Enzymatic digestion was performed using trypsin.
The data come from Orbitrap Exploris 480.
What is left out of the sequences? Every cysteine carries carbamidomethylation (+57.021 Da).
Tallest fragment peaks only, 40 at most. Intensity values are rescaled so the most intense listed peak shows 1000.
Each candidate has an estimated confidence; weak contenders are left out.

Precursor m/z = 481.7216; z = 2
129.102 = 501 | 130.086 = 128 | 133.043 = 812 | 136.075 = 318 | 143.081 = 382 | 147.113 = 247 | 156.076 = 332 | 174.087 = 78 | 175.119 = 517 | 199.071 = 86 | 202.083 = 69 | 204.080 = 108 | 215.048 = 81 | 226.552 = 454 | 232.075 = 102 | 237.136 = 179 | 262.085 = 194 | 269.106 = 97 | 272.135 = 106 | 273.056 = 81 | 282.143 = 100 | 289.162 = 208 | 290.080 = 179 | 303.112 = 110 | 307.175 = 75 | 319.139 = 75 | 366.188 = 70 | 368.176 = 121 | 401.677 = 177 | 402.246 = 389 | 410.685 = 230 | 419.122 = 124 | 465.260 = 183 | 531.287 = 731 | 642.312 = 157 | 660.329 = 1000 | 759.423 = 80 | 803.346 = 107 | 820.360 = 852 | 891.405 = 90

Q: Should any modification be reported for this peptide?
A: Nope.

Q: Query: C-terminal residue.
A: Arginine (R)

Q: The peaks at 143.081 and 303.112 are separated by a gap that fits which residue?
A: The distance between the peaks is 160.031, which fits the residue mass of cysteine (C) with carbamidomethylation, 160.031.

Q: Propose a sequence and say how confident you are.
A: AACEELNR
Probability correct: 99%

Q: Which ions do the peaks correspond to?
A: y1 at 175.119 | y2 at 289.162 | y3 at 402.246 | y4 at 531.287 | y5 at 660.329 | y6 at 820.360 | y6^2 at 410.685 | y7 at 891.405 | b2 at 143.081 | b3 at 303.112 | y2-17 at 272.135 | y5-18 at 642.312 | y6-18^2 at 401.677 | internal-AC-28 at 204.080 | internal-AC at 232.075 | internal-CE-28 at 262.085 | internal-CE at 290.080 | internal-CEE at 419.122 | immonium C(cam) at 133.043